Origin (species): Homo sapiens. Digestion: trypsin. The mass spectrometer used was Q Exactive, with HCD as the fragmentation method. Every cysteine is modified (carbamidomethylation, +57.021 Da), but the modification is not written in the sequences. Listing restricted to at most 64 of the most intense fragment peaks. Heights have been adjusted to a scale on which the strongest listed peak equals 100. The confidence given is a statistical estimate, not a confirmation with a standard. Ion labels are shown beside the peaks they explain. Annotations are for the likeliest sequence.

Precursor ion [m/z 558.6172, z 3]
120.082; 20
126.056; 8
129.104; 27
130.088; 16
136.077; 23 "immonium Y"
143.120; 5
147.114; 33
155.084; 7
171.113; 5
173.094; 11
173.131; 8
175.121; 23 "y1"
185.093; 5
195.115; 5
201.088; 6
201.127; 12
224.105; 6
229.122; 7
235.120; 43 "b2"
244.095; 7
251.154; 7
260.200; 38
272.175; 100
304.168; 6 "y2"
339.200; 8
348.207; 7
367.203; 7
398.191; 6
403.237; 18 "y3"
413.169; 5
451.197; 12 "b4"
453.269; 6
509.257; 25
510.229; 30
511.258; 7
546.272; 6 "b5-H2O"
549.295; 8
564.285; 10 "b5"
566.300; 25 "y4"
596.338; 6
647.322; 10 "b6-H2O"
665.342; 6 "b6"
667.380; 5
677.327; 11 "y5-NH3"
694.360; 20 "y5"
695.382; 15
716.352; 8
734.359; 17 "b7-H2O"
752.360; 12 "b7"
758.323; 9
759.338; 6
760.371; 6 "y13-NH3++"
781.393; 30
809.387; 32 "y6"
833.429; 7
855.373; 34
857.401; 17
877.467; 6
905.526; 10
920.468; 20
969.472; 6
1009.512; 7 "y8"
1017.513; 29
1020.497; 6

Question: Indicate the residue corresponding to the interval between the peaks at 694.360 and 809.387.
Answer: The residue mass of aspartate (D) is 115.027, which matches the gap of 115.027.

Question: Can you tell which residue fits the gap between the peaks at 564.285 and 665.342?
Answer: The gap equals 101.057 and corresponds to threonine (T), which has a residue mass of 101.048.

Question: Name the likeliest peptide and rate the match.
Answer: HPTDITSLDQYVER [99%]

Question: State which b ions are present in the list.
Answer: b2, b4, b5, b6 and b7.

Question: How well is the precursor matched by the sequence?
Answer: Error in ppm: +14.4 (calculated m/z 558.6092).

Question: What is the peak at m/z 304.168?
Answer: Peak m/z 304.168 -> y2: the last 2 residues (ER), charge 1+.